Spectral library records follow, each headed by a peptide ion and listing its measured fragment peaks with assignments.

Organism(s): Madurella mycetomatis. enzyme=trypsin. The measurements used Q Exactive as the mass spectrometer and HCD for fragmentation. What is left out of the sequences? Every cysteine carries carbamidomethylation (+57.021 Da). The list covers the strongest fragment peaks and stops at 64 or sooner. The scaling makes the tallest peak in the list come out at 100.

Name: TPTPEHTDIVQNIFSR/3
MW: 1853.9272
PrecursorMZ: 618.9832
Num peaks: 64
147.113 24
153.102 8
155.081 14
158.092 11 y1-17
171.113 41 a2
175.119 41 y1
187.144 100
199.108 39 b2
200.140 7 int VQ-28
215.139 31
219.149 14
228.134 12 int VQ
243.109 8 int QN
245.124 11 y2-17
246.181 16
262.151 13 y2
267.110 8 int EH
321.158 10
338.183 8
354.140 15 int HTD
364.162 9 int PEH
372.193 21
373.195 38
374.190 8 y6-17^2
389.672 22
392.194 14 y3-17
394.253 10
409.220 37 y3
431.191 13 b8-18^2
440.195 22 b8^2
444.269 10
465.207 9 int TPEH
508.293 12
522.304 21 y4
562.230 9
579.327 27
580.239 49 int PEHTD
636.347 58 y5
656.347 11 y11-18^2
658.389 22
663.278 8
665.333 10
681.283 15
693.321 8 int PEHTDI
746.392 10 y6-18
747.377 34 y6-17
749.432 51
764.404 71 y6
766.403 8
771.473 14
775.379 9
776.369 9
794.383 7
863.475 40 y7
879.387 23 b8
934.540 14
951.488 37
976.567 17 y8
977.548 11
992.472 14 b9
1022.526 76
1057.568 10
1091.580 21 y9
1192.628 21 y10
P(correct): 0.99